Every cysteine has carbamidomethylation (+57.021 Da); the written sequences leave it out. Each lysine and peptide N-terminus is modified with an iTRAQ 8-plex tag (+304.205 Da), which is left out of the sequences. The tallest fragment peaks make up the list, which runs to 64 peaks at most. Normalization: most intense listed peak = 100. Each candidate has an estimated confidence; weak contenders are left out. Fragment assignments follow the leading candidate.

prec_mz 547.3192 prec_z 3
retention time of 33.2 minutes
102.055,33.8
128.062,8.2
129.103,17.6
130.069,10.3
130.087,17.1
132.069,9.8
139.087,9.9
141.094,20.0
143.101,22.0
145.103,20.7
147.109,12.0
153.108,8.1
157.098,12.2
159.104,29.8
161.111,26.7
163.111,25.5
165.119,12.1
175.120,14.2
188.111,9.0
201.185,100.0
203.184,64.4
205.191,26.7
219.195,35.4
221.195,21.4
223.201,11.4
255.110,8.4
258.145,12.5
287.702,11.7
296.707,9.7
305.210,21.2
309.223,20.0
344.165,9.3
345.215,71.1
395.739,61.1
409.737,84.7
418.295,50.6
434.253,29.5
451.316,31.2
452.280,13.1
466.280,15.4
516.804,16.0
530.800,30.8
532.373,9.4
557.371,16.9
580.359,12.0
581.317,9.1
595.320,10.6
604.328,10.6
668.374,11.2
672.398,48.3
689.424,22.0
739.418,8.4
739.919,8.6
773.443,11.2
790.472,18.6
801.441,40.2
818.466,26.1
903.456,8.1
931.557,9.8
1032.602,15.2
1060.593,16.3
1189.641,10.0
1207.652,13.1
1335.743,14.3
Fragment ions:
ion	m/z
y1 +K	451.316
y2 +E	580.359
b1 +L	418.295
b2^2 +R	287.702
b3 +D	689.424
b3^2	345.215
b4 +E	818.466
b4^2	409.737
b5 +I	931.557
b5^2	466.280
b6 +E	1060.593
b6^2	530.800
b7 +E	1189.641
b7^2	595.320
b2-NH3	557.371
b3-NH3	672.398
b4-NH3	801.441
a4	790.472
a6	1032.602
Imm-E	102.055
whole tag	305.210
Sequence: LRDEIEEK
Probability: 99%
Not ruled out: none found
Elemental formula: C57[13C]14H122N18[15N]2O23 | Mass error: -2.7 ppm | Matched intensity: 42% | Bonds covered: 7 of 7 | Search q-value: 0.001 | From protein: Kinesin heavy chain isoform 5C (Kif5c, P56536) | Position in protein: 720-727 | Neutral mass: 1638.936 Da | Residues the ladder does not order: none

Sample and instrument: The sample material stems from Rattus rattus. Recorded for this sample: material: INS-1E insulinoma cells; strain: INS-1E. The protein sample was treated with trypsin for digestion. The mass spectrometer used was LTQ Orbitrap Velos, with HCD as the fragmentation method.